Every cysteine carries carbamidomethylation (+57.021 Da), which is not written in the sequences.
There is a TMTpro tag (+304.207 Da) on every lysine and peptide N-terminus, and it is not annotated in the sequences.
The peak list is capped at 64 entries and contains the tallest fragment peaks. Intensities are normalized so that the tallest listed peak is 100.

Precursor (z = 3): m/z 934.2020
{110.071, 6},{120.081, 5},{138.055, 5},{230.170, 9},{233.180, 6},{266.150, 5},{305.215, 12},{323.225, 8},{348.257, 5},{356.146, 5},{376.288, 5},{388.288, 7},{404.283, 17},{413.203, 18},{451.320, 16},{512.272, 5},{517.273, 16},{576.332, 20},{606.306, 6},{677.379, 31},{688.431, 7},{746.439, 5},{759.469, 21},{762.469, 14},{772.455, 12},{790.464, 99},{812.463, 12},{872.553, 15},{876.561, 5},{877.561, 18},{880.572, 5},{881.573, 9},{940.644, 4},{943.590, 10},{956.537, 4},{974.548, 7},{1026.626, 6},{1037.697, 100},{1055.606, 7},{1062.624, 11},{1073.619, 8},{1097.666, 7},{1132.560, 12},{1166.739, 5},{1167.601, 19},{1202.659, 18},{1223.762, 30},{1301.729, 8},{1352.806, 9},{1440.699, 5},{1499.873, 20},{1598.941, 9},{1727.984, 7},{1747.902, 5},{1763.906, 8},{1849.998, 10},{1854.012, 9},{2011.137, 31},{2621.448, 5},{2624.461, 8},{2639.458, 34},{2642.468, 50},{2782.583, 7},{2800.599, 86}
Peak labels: 1037.697: y4, 790.464: b5, 2800.599: p, 2011.137: y13, 677.379: b4, 1223.762: y6, 576.332: b3, 1499.873: y8, 413.203: internal-PSVE, 1202.659: b9, 404.283: b1, 451.320: y1, 762.469: a5, 305.215: cleaved tag, 772.455: b5-H2O, 1062.624: y14^2+, 1352.806: y7, 1598.941: y9, 1073.619: b8, 1301.729: b10, 1763.906: b14, 1055.606: b8-H2O, 1727.984: y10, 974.548: b7, 512.272: internal-PSVEV, 120.081: immonium F, 1166.739: y5, 376.288: a1, 956.537: b7-H2O, 940.644: y3
Best hit: VGDTIPSVEVFEGEPGKK
P(correct): 0.99
Alternative assignments: none found
Modifications: only the fixed ones | Error: +0.1 ppm | Explained intensity: 64% | Source protein: Peroxiredoxin-5, mitochondrial (Prdx5, Q9R063) | Location: 57-74 | Measured neutral mass: 2799.584 Da | Residues the ladder does not order: G2-D3, P6-S7, G16-K17

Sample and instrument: The sample originates from Rattus norvegicus. Experimental condition: material: hippocampus; time: aged (70 weeks old at start); tmt mix: ethanol gavage and water gavage rats; fraction: 1. Proteins were cut into peptides with trypsin. Data were collected on Q Exactive HF.